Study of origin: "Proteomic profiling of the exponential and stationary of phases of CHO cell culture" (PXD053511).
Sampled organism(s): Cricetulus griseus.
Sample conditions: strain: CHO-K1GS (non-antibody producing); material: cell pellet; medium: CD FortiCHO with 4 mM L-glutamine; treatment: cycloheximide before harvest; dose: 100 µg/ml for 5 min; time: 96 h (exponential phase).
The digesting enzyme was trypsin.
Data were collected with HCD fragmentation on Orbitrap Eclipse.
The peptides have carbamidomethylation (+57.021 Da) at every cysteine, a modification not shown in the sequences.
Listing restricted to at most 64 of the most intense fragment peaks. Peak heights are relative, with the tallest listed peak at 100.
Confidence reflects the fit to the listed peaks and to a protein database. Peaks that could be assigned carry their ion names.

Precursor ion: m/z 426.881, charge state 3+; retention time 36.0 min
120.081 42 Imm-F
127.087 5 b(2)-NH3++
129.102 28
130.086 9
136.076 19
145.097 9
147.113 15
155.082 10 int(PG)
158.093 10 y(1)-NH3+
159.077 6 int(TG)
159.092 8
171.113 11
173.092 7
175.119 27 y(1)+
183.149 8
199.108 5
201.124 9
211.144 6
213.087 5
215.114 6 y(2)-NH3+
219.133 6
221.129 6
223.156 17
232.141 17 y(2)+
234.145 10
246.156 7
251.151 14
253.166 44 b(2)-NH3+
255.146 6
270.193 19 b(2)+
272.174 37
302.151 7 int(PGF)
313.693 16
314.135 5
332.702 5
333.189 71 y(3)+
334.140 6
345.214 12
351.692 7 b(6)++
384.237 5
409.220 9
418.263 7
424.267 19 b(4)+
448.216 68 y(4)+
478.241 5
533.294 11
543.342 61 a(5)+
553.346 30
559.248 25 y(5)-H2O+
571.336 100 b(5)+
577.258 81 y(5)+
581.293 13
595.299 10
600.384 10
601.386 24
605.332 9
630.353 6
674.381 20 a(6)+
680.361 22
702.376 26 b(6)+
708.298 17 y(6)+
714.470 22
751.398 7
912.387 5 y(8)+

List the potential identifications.
LRPGFMEDTGR
Certainty: 99%
Runners-up: -

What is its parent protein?
DBIRD complex subunit ZNF326 (Znf326, A0A9J7GB86), residues 141 to 151; number of other genes with the same peptide: 1.